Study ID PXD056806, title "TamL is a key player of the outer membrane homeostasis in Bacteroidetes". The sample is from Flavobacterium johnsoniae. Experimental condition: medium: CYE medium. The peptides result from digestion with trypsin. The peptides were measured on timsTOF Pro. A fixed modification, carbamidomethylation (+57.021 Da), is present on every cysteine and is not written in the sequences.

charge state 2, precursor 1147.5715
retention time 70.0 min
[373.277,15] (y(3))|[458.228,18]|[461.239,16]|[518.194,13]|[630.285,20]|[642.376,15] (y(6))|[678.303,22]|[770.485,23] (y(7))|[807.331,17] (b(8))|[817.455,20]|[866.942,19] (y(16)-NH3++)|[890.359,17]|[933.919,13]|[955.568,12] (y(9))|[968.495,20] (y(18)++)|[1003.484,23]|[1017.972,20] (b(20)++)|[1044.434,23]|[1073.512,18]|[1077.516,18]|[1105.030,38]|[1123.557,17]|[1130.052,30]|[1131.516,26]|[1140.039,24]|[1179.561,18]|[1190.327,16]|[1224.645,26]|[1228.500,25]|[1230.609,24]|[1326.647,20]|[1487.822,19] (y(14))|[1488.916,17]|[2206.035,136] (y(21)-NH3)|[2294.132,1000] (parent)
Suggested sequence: ATADADFDGNFTINAKPGDILK, probability 0.90
Modified residues: none | Elemental formula: C101H156N26O35 | Monoisotopic mass: 2293.1226 Da | Error: +2.5 ppm | Neutral mass: 2293.128 Da | Residues the ladder does not order: A1-D4, A5-D8, G9-I13, N14-A15, P17-D19, L21-K22